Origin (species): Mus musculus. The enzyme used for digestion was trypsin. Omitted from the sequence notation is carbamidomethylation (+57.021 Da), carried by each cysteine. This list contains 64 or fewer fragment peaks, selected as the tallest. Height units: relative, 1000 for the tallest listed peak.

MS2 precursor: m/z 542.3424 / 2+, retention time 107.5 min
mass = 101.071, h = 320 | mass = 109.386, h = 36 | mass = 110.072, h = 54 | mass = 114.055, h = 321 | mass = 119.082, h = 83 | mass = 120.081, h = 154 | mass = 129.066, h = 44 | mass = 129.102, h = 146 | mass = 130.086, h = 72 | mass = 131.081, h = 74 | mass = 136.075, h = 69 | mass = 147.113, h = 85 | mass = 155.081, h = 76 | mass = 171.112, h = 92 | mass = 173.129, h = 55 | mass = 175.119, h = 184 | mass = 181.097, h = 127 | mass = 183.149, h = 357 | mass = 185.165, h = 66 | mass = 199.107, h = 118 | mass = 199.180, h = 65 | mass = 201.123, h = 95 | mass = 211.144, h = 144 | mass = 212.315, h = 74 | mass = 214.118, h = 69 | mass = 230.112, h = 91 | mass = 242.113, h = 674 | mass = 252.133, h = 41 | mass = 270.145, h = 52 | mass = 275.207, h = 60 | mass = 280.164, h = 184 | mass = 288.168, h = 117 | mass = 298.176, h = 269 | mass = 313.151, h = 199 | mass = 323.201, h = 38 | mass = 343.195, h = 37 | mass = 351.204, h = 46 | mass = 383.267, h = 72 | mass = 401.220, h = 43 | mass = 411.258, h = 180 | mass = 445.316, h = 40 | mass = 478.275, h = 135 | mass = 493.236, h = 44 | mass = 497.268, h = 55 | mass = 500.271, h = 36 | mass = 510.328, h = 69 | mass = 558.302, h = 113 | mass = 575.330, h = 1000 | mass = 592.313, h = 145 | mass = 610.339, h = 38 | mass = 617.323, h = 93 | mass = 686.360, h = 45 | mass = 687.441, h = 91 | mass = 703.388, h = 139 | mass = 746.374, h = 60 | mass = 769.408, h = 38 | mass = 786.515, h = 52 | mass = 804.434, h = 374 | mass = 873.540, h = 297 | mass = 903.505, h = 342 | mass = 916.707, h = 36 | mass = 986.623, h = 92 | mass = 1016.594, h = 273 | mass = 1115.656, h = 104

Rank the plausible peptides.
PLSVLEAVKK
Estimated confidence: 99%

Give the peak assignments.
- y1, 147.113
- y2, 275.207
- y4, 445.316
- y6, 687.441
- y7, 786.515
- y8, 873.540
- y9, 986.623
- b2, 211.144
- b3, 298.176
- b5, 510.328
- y1-H2O, 129.102
- y1-NH3, 130.086
- b3-H2O, 280.164
- a2, 183.149

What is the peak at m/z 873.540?
The peak at m/z 873.540 is assigned to y8, which represents the last 8 residues (SVLEAVKK), charge 1+.

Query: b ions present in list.
b2, b3 and b5.

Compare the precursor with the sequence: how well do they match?
Calculated m/z 542.3422 implies an error of +0.3 ppm.

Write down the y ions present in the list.
y1, y2, y4, y6, y7, y8 and y9.